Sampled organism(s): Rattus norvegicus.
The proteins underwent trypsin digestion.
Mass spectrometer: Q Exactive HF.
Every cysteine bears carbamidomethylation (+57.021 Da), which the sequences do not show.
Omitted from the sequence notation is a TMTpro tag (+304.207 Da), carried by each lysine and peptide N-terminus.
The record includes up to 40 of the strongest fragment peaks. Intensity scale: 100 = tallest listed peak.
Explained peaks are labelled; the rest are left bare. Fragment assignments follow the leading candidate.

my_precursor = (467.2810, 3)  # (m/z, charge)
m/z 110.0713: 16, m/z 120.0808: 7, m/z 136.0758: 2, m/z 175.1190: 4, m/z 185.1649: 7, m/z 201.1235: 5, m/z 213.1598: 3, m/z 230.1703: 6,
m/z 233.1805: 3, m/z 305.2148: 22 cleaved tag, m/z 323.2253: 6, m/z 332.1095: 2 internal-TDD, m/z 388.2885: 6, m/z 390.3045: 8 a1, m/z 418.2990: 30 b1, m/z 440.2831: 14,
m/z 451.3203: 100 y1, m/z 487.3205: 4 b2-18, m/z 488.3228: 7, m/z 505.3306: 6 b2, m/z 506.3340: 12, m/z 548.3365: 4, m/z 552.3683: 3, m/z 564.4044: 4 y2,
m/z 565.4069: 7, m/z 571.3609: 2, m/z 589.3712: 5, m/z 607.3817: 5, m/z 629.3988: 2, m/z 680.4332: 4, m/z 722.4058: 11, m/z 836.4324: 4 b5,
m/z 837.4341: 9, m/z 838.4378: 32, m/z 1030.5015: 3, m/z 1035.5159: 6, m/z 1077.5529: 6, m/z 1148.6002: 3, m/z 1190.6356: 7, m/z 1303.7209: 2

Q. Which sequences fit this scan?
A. LSTDDLK
Posterior probability: 95%

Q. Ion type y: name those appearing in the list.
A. y1 and y2.

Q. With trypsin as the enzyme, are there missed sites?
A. No missed sites.